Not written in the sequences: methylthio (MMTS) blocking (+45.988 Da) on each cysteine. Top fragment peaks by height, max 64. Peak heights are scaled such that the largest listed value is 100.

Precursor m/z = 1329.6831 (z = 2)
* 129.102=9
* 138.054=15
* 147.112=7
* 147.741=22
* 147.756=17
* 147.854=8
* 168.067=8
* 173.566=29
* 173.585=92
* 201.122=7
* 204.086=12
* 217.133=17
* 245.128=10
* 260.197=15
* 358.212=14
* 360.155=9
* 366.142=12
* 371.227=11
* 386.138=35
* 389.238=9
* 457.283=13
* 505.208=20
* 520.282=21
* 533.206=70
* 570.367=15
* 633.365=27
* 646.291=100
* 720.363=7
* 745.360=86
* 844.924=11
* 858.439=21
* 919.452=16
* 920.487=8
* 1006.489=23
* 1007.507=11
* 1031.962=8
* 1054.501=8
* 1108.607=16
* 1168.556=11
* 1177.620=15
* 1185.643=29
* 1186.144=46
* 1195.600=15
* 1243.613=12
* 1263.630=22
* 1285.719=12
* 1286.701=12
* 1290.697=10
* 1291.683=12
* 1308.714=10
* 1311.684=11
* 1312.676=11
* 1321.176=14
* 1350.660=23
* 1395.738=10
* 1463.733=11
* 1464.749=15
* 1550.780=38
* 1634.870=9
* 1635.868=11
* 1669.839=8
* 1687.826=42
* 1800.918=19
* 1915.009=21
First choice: [Acetyl]-MDPFLVLLHSLSGSLSGNDLMELK [99%]
Modified residues: acetylation on the N-terminus; Molecular formula: C118H192N28O37S2; Calculated mass: 2657.3445 Da; Precursor mass error: +2.7 ppm; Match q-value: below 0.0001; Protein's organism: Mus musculus; Order taken from the database: M1-D2, G13-L15, G17-D19
Peak assignments:
129.10 → y1-H2O
147.11 → y1
201.12 → int(SL)
217.13 → int(PF-CO)
245.13 → int(PF)
260.20 → y2
358.21 → int(PFL)
360.16 → int(DPF)
371.23 → y3-H2O
386.14 → b3
389.24 → y3
457.28 → int(PFLV)
520.28 → y4
533.21 → b4
570.37 → int(PFLVL)
633.37 → y5
646.29 → b5
745.36 → b6
858.44 → b7
919.45 → y8
1006.49 → y9
1177.62 → b10-H2O
1185.64 → y22 2+
1186.14 → y22 2+ 13C
1263.63 → y12
1290.70 → b11-H2O
1308.71 → b11
1321.18 → parent-NH3 2+
1350.66 → y13
1395.74 → b12
1463.73 → y14
1550.78 → y15
1634.87 → b15-H2O
1635.87 → b15-H2O 13C
1669.84 → y16-H2O
1687.83 → y16
1800.92 → y17

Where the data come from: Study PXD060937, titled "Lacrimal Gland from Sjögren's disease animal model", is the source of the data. Species sampled: Mus musculus. Lacrimal glands lysed in 8 M urea buffer, sonicated; 200 µg protein digested with trypsin/Lys-C on S-Trap; nanoLC (C18, 120 min gradient) on Orbitrap Fusion, DDA top-20 HCD, label-free quantitation. Sample conditions: material: lacrimal gland; strain: NOR/LtJ (NOD-derived); health: Sjögren's disease model (dry eye); time: 38 weeks of age; extract: urea lysate, S-Trap tryptic digest. Digested with trypsin. Acquisition details: instrument Orbitrap Fusion ETD, fragmentation HCD.